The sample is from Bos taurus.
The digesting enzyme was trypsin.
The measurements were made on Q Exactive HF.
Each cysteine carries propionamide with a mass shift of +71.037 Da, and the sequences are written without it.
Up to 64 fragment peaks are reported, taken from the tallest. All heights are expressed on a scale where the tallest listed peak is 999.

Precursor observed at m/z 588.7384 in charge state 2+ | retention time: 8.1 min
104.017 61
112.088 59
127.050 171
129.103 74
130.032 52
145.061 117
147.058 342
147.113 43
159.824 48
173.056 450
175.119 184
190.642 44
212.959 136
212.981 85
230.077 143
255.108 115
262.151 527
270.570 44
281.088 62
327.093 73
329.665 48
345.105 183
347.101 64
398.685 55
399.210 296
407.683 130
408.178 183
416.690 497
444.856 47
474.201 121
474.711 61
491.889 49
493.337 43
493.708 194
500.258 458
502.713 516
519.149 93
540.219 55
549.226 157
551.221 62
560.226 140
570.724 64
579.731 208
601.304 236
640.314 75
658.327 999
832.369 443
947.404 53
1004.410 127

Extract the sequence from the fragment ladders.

For the precursor at m/z 588.7384 in charge state 2+, the neutral mass is 1175.462 Da.

y ladder, read from the C-terminal end, beginning with water plus a proton (19.018):
y1 175.119: +156.101 = R
y2 262.151: +87.032 = S
y3 399.210: +137.059 = H
y4 500.258: +101.048 = T
y5 601.304: +101.046 = T
y6 658.327: +57.023 = G
y7 832.369: +174.042 = C(+71.04)
y8 947.404: +115.035 = D
Going from the last y ion to the whole peptide (MH+): 229.07 = a gap (could be D + N, in either order)

b fragments, read from the N-terminus, starting with one proton (1.007):
b2 173.056: +172.049 = a gap (could be D + G, in either order)
b3 230.077: +57.021 = G
b4 345.105: +115.028 = D
b5 519.149: +174.044 = C(+71.04)

Together the steps give [172.049 Da]GDCGTTHSR, with each open stretch written as its mass.

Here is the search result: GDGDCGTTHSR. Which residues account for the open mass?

GD accounts for the 172.049 gap (calc. 172.048).
Calculated mass 1175.463 Da; observed 1175.462 Da.

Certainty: 99%
Marked peaks: 112.09 [imm(R-NH3)], 145.06 [a_2], 173.06 [b_2], 175.12 [y_1], 230.08 [b_3], 262.15 [y_2], 327.09 [b_4-H2O], 329.67 [y_6^2+], 345.11 [b_4], 347.10 [int GDC], 399.21 [y_3], 407.68 [y_7-H2O^2+], 408.18 [y_7-NH3^2+], 416.69 [y_7^2+], 474.20 [y_8^2+], 493.71 [y_9-H2O^2+], 500.26 [y_4], 502.71 [y_9^2+], 519.15 [b_5], 551.22 [y_10-H2O^2+], 560.23 [y_10^2+], 579.73 [precursor-H2O^2+], 601.30 [y_5], 640.31 [y_6-H2O], 658.33 [y_6], 832.37 [y_7], 947.40 [y_8]